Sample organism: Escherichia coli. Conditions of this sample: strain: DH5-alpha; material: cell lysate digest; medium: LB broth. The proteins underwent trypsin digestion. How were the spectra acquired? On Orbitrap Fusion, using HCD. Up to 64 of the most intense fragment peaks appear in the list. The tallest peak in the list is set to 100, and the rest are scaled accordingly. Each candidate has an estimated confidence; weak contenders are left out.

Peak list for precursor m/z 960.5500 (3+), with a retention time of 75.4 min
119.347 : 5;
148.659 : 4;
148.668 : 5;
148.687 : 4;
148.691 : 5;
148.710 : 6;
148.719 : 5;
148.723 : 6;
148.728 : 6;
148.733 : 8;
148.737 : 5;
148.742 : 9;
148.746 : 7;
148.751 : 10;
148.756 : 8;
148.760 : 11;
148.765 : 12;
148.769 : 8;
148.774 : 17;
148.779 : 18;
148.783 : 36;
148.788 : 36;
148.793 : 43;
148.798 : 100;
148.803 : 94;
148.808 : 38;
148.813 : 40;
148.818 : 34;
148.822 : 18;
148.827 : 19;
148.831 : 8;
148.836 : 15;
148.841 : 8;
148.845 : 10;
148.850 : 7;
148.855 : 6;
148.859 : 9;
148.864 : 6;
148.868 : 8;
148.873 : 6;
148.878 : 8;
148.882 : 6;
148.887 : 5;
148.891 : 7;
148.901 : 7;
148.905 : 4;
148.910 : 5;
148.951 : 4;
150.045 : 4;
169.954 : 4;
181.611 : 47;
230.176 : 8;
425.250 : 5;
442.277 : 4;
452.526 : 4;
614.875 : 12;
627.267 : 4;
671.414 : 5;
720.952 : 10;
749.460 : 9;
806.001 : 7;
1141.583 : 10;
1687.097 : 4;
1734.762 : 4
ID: (tmt)-EQSK(tmt)PVTIVGLQPEEGSSIPGIR (confidence 90%)
Modified residues: a TMT 6/10/11-plex tag on the N-terminus and a TMT 6/10/11-plex tag on K4; Formula: C121[13C]8H217N31[15N]2O40; Calculated monoisotopic mass: 2878.6170 Da; Mass error: +3.9 ppm; Share of listed intensity explained: 7%; Bond coverage: 7 of 22; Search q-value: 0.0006; Precursor neutral mass: 2878.628 Da; Order taken from the database: E1-T7, P13-I19, P20-R23
Annotation: 442.277 y4; 1141.583 y11; 614.875 b7²⁺; 671.414 b8²⁺; 720.952 b9²⁺; 749.460 b10²⁺; 806.001 b11²⁺; 425.250 y4-NH3